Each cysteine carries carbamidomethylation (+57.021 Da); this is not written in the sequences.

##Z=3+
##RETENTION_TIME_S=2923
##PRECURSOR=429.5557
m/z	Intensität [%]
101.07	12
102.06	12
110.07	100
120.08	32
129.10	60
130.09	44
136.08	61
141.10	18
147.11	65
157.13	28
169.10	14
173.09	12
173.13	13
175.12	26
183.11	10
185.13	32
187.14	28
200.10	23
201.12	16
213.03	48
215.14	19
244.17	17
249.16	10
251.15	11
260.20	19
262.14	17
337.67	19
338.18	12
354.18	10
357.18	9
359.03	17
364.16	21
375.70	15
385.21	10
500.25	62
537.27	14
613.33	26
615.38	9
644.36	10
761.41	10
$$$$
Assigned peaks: 147.11 is y(1) +K | 262.14 is y(2) +D | 537.27 is y(4) +FQ | 337.67 is y(5)++ +H | 500.25 is b(4) | 613.33 is b(5) +L | 375.70 is b(6)++ +H | 129.10 is y(1)-H2O | 130.09 is y(1)-NH3 | 251.15 is LH internal | 101.07 is imm Q | 110.07 is imm H | 120.08 is imm F
Top hit: RIDDLHFQDK (confidence 0.99)
PTMs: none
Molecular formula: C56H87N17O18
Mass error: +2.9 ppm
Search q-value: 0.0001
Protein match: Intermediate filament protein ifd-2 (ifd-2, Q19782)
Location: 337-346
Organism: Caenorhabditis elegans
Residues whose order the peaks leave open: R1-D4, F7-Q8

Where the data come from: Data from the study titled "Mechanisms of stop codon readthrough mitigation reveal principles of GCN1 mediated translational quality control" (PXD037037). Species in the dataset: Caenorhabditis elegans and Homo sapiens. Proteolysis was carried out with trypsin. Instrument used: Q Exactive HF. Fragmentation used: HCD.